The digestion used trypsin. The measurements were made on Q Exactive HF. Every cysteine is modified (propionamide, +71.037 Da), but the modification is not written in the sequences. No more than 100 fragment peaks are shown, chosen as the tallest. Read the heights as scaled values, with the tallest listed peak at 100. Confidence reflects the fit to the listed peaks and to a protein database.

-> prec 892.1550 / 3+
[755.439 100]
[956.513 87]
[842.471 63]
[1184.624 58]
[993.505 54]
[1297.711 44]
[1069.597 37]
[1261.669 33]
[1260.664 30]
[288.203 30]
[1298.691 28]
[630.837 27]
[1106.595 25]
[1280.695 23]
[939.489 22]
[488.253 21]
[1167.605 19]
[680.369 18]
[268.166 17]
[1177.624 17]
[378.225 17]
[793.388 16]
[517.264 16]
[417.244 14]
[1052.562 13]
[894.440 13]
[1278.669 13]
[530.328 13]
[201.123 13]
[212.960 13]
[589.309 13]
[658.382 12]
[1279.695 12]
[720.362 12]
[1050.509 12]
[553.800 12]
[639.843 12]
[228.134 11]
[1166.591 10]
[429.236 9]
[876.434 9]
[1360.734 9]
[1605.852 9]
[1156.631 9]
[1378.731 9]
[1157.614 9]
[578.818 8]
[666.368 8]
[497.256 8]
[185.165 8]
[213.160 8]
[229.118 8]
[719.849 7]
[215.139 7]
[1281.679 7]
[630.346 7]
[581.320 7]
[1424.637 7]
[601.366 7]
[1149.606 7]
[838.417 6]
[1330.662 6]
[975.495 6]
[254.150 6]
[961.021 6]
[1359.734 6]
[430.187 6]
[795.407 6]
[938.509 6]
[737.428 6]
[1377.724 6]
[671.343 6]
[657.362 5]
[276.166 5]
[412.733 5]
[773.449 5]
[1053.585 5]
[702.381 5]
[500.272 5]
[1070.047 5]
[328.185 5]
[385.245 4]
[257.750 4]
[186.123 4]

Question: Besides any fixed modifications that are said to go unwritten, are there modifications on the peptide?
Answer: No modification to report.

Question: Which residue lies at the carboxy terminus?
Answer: Arginine [R].

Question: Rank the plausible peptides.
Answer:
1. KLDTMGFTVLATVLDLNSPGALELR 0.99

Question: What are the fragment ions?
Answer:
- y2, 288.203
- y3, 417.244
- y4, 530.328
- y5, 601.366
- y6, 658.382
- y7, 755.439
- y7(2+), 378.225
- y8, 842.471
- y9, 956.513
- y10, 1069.597
- y11, 1184.624
- y12, 1297.711
- b7, 793.388
- b8, 894.440
- b9, 993.505
- b9(2+), 497.256
- b10, 1106.595
- b10(2+), 553.800
- b11, 1177.624
- b12, 1278.669
- b12(2+), 639.843
- b15, 1605.852
- y7-H2O, 737.428
- y8-H2O(2+), 412.733
- y9-H2O, 938.509
- y9-NH3, 939.489
- y10-NH3, 1052.562
- y11-NH3, 1167.605
- y12-H2O, 1279.695
- y12-NH3, 1280.695
- b8-H2O, 876.434
- b9-H2O, 975.495
- b9-H2O(2+), 488.253
- b12-H2O, 1260.664
- b12-H2O(2+), 630.837
- b13-H2O, 1359.734
- b13-H2O(2+), 680.369
- int. VL-CO, 185.165
- int. TV, 201.123
- int. VL, 213.160
- int. LN, 228.134
- int. LD, 229.118
- int. VLD, 328.185
- int. TVLA, 385.245
- int. TVLD, 429.236
- b12-H2O+i, 1261.669
- b13-H2O+i, 1360.734

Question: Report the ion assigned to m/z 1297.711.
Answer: For m/z 1297.711, the assignment is y12: the last 12 residues (LDLNSPGALELR), charge 1+.

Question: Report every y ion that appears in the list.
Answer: y2, y3, y4, y5, y6, y7, y8, y9, y10, y11 and y12.

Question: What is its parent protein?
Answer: 11-beta-hydroxysteroid dehydrogenase type 2 (HSD11B2, O77667), residues 101 to 125.